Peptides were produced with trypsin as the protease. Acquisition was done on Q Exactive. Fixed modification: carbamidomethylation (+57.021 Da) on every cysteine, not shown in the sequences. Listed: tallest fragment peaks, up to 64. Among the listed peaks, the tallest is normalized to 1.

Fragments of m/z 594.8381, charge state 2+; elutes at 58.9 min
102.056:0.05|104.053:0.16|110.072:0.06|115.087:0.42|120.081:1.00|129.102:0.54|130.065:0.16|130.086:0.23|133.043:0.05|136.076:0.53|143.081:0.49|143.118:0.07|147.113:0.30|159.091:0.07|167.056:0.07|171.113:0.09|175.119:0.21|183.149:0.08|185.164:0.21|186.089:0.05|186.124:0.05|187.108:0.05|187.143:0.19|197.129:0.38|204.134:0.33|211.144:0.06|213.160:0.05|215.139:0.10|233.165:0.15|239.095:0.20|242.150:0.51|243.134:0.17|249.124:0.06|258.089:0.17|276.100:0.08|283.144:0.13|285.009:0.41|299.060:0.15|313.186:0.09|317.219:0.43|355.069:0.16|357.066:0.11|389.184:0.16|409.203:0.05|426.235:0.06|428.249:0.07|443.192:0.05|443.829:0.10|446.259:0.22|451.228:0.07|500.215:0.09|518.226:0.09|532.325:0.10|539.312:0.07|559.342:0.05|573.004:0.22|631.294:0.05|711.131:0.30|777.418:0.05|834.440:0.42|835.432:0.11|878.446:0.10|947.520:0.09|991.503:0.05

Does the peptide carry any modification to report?
Nope.

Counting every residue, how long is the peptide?
Residue count: 12.

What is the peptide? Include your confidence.
AAVLGSMLELGK (very strong, 99%)

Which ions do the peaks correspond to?
y1 (147.113) | y2 (204.134) | y3 (317.219) | y4 (446.259) | y5 (559.342) | y7 (777.418) | y8 (834.440) | y9 (947.520) | b2 (143.081) | b3 (242.150) | y1-H2O (129.102) | y1-NH3 (130.086) | y2-H2O (186.124) | y2-NH3 (187.108) | y4-H2O (428.249) | y8-NH3++ (409.203) | a2 (115.087) | internal GSM-H2O (258.089) | internal GSM (276.100) | internal LGSM (389.184) | imm E (102.056) | imm M (104.053)